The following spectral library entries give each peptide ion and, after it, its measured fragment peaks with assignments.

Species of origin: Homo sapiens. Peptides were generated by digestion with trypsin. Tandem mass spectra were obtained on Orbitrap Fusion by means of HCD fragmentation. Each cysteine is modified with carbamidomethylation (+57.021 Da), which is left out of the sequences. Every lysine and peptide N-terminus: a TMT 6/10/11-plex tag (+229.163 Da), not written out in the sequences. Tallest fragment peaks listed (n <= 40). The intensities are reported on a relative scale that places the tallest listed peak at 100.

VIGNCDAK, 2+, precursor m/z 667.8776
173.149   6%, 175.156   7%, 186.151   4%, 188.159   7%, 226.244   4%, 226.276   16%,
229.166   4%, 230.170   100% whole tag, 248.180   4%, 301.243   27% a1, 329.237   33% b1, 376.276   15% y1,
433.298   7%, 442.320   15% b2, 447.312   31% y2, 539.330   10%, 559.432   8%, 562.336   5% y3,
577.363   4%, 586.419   4%, 587.426   28%, 601.386   28%, 636.373   4%, 636.875   12%,
659.358   7% precursor-NH3++, 706.507   11%, 734.498   14%, 748.458   19%, 749.452   7%, 836.412   5% y5,
888.444   18% b6, 893.432   17% y6, 1006.514   19% y7, 1007.532   10%, 1105.610   7%, 1176.732   17%,
1177.737   39%, 1178.724   31%, 1180.734   22%, 1181.721   9%
Confidence in the match: almost certain, 99%